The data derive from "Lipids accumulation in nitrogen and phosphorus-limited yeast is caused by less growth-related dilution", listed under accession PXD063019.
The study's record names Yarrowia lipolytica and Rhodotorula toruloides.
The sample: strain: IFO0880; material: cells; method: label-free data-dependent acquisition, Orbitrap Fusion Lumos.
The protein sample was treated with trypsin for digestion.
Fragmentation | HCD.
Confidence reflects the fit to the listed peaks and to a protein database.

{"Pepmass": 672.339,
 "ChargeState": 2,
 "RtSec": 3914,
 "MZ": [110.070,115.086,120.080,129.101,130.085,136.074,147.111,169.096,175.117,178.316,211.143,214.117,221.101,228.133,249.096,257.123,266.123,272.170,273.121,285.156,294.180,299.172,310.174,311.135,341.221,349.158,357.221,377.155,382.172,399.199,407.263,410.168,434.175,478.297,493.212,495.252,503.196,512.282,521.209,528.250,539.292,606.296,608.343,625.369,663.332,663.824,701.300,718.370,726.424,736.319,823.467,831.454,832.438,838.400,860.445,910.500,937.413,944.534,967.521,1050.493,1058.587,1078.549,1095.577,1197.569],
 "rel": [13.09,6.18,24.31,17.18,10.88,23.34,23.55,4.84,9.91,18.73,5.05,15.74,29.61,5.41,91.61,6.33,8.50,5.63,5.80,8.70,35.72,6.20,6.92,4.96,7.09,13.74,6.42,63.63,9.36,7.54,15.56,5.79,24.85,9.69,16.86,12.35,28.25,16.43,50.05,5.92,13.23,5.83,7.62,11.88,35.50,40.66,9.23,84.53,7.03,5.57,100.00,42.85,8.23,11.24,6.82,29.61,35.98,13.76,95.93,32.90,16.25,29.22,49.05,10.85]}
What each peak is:
| m/z | ion |
|---|---|
| 147.111 | y1 +K |
| 294.180 | y2 +F |
| 407.263 | y3 +L |
| 478.297 | y4 +A |
| 625.369 | y5 +F |
| 726.424 | y6 +T |
| 823.467 | y7 +P |
| 910.500 | y8 +S |
| 967.521 | y9 +G |
| 1095.577 | y10 +Q |
| 249.096 | b2 +(-17.03)-QH |
| 377.155 | b3 +Q |
| 434.175 | b4 +G |
| 521.209 | b5 +S |
| 937.413 | b9 |
| 1050.493 | b10 +L |
| 1197.569 | b11 +F |
| 129.101 | y1-H2O |
| 130.085 | y1-NH3 |
| 608.343 | y5-NH3 |
| 1078.549 | y10-NH3 |
| 539.292 | y10-H2O^2 |
| 503.196 | b5-H2O |
| 701.300 | b7-H2O |
| 221.101 | a2 |
| 349.158 | a3 |
| 493.212 | a5 |
| 663.332 | parent-H2O^2 |
| 663.824 | parent-NH3^2 |
| 266.123 | int. HQ |
| 110.070 | immonium H |
| 120.080 | immonium F |
Matches:
#1 (-17.03)-QHQGSPTFALFK (0.99)
Elemental formula: C63H90N16O17; Monoisotopic mass: 1342.6670 Da; Intensity explained: 71%; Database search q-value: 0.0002; Order not shown by the fragments: Q1-H2